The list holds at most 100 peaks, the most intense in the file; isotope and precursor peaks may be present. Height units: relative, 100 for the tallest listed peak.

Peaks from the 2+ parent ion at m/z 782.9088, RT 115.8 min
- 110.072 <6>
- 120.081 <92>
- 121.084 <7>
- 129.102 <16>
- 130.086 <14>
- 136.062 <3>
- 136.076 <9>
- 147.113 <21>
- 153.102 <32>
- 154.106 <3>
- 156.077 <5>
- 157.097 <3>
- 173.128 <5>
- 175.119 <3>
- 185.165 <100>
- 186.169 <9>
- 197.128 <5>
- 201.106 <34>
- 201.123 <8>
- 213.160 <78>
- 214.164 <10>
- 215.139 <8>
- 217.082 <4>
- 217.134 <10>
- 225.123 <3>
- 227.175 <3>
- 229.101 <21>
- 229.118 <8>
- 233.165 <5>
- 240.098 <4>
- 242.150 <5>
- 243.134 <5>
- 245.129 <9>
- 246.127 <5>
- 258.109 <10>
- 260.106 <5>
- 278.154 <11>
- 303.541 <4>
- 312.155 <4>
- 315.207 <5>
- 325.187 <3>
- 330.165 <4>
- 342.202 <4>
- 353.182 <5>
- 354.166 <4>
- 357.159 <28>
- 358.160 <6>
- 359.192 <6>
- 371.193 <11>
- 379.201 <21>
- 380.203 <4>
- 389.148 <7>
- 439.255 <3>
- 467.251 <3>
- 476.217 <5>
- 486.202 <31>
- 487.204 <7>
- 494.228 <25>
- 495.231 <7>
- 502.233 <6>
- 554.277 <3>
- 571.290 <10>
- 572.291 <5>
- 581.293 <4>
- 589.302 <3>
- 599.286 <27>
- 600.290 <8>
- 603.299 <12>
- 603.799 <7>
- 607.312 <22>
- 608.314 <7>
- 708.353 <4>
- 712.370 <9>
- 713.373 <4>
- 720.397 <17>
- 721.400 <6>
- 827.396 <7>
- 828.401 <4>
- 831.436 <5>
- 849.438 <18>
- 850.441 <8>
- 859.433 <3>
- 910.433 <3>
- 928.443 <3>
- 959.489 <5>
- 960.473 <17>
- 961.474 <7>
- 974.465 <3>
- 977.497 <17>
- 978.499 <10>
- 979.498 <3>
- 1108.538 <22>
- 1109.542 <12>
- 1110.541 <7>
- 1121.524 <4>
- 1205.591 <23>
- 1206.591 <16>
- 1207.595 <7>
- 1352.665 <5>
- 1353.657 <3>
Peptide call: VLFPMQELIDTMK, high, 99%
Modifications: none
Elemental formula: C71H117N15O20S2
Intensity explained: 85%
Backbone bonds with an ion: 11 of 12
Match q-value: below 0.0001
Observed mass: 1563.803 Da
Order not shown by the fragments: V1-L2
Fragment ions:
120.081,imm. F
121.084,imm. F isotope
129.102,y1-H2O
130.086,y1-NH3
147.113,y1
185.165,a2
186.169,a2 isotope
201.106,internal PM-CO
201.123,internal ID-CO
213.160,b2
214.164,b2 isotope
215.139,internal EL-CO
217.082,internal DT
217.134,internal FP-CO
225.123,internal EL-H2O
227.175,internal LI
229.101,internal PM
229.118,internal ID
240.098,internal QE-H2O
243.134,internal EL
245.129,internal FP
258.109,internal QE
260.106,internal MQ
278.154,y2
312.155,internal IDT-H2O
330.165,internal IDT
342.202,internal LID
353.182,internal QEL-H2O
357.159,internal PMQ
358.160,internal PMQ isotope
371.193,internal QEL
379.201,y3
380.203,y3 isotope
389.148,internal MQE
476.217,y4-H2O
486.202,internal PMQE
487.204,internal PMQE isotope
494.228,y4
495.231,y4 isotope
502.233,internal MQEL
589.302,y5-H2O
599.286,internal PMQEL
600.290,internal PMQEL isotope
603.299,y10^2
603.799,y10^2 isotope
607.312,y5
608.314,y5 isotope
712.370,internal PMQELI
713.373,internal PMQELI isotope
720.397,y6
721.400,y6 isotope
831.436,y7-H2O
849.438,y7
850.441,y7 isotope
959.489,y8-H2O
960.473,y8-NH3
961.474,y8-NH3 isotope
977.497,y8
978.499,y8 isotope
979.498,y8 2nd isotope
1108.538,y9
1109.542,y9 isotope
1110.541,y9 2nd isotope
1205.591,y10
1206.591,y10 isotope
1207.595,y10 2nd isotope
1352.665,y11
1353.657,y11 isotope

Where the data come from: Source organism: Staphylococcus aureus. Conditions of this sample: strain: SA191REV (sequence type 239); material: cells; medium: LB. Digestion protease: trypsin. The data come from Q Exactive HF.